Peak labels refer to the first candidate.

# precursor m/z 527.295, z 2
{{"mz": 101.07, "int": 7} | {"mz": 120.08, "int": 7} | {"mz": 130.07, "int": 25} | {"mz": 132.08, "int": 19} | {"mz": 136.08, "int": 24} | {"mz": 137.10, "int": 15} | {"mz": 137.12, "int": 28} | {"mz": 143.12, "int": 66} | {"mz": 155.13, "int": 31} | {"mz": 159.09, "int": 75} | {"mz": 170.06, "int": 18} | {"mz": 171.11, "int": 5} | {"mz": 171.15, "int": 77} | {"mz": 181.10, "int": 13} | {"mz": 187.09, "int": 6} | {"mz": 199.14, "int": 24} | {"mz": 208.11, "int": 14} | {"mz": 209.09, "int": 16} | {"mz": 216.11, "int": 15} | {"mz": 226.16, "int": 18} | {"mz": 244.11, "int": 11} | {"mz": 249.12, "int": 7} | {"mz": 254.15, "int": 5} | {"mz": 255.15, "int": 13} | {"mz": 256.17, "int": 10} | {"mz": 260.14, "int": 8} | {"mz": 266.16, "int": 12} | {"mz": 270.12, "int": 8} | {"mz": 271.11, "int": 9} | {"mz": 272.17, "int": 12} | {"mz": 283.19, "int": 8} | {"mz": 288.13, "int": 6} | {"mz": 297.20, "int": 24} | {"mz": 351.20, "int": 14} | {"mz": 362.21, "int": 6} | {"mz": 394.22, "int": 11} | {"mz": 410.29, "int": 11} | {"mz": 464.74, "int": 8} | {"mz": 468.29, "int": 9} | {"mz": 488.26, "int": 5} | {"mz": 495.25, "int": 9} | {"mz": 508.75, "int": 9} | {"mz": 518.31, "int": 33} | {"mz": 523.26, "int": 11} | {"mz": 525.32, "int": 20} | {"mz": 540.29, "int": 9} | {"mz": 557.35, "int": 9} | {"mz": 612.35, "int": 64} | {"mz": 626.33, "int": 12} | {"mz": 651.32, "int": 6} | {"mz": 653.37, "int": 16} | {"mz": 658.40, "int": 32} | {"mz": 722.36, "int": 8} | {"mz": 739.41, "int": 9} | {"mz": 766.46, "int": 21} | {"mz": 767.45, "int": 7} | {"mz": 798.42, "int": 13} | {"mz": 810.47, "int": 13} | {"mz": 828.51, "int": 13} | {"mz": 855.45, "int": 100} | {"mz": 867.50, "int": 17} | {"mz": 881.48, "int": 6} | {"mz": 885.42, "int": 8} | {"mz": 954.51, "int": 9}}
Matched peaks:
y1: 155.13
y2: 283.19
y4: 540.29
y5: 653.37
y6: 766.46
y7: 867.50
b2: 288.13
y1-H2O: 137.12
y2-NH3: 266.16
y3-H2O: 394.22
y4-NH3: 523.26
b2-H2O: 270.12
a2: 260.14
immonium Q: 101.07
immonium W: 159.09
Sequence: WTLLQEQK(+8) [99%]
Modifications: a heavy SILAC label on K8
Molecular formula: C42[13C]6H76N10[15N]2O14
Monoisotopic mass: 1052.5746 Da
Bond coverage: 6 of 7
Source protein: Keratin, type II cytoskeletal 7 (KRT7, P08729)
Protein's organism: Homo sapiens

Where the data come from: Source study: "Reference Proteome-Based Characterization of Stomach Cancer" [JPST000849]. The analysed material came from Homo sapiens. The sample: strain: MKN-74; material: cells; health: stomach cancer; fraction: fraction 7. Proteolysis: trypsin. Instrument: Q Exactive, HCD.